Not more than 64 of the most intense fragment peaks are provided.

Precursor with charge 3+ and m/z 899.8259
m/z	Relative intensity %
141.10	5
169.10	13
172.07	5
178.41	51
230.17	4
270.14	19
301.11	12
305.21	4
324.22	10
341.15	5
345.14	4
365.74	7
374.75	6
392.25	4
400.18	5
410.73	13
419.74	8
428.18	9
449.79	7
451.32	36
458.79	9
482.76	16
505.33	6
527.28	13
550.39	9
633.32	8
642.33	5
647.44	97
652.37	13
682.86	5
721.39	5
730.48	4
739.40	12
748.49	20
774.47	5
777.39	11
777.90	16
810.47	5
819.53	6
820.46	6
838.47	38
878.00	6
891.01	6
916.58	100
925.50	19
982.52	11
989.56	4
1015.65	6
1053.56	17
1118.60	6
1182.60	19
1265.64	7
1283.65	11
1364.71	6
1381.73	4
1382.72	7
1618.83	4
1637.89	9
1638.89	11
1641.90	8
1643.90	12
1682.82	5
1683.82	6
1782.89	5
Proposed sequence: [TMTpro]-SLM[Oxidation]SVSGAETVNGEVPATPVK[TMTpro] (secure)
Formula: C104[13C]14H199N25[15N]4O39S | Explained intensity: 73% | Bonds covered: 18 of 20 | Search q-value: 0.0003 | Source protein: RELT-like protein 1 (RELL1, Q8IUW5) | Location: 244-264 | Taxon: Homo sapiens | Measured neutral mass: 2696.456 Da
Fragment annotation: {"int PA-CO": 141.10, "int PA": 169.10, "int NG": 172.07, "int PAT": 270.14, "int NGE": 301.11, "cleaved tag": 305.21, "y3++": 324.22, "int SGAE": 345.14, "y4-H2O++": 365.74, "y4++": 374.75, "b1": 392.25, "int VNGE": 400.18, "y6-H2O++": 449.79, "y1": 451.32, "y6++": 458.79, "b2": 505.33, "y2": 550.39, "y3": 647.44, "b3": 652.37, "b4-H2O": 721.39, "y4-H2O": 730.48, "b4": 739.40, "y4": 748.49, "b5-CH4SO": 774.47, "a5": 810.47, "y5": 819.53, "b5-H2O": 820.46, "b5": 838.47, "y6": 916.58, "b6": 925.50, "b7": 982.52, "b8-CH4SO": 989.56, "y7": 1015.65, "b8": 1053.56, "b9-CH4SO": 1118.60, "b9": 1182.60, "b10-H2O": 1265.64, "b10": 1283.65, "b11-H2O": 1364.71, "b11": 1382.72, "b14-CH4SO": 1618.83, "b14": 1682.82, "b14 M+1": 1683.82}

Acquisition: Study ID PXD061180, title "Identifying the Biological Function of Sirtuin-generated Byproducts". organism=Homo sapiens. Experimental condition: strain: HCT116; material: cell lysate; extract: soluble fraction after 48-58 °C heat gradient; multiplexed treatments: water control, O-acetyl-ADP-ribose, ADP-ribose, nicotinamide, NAD, AMP (1 mM each). Digested with trypsin. The instrument was Orbitrap Fusion Lumos, and the fragmentation method was HCD.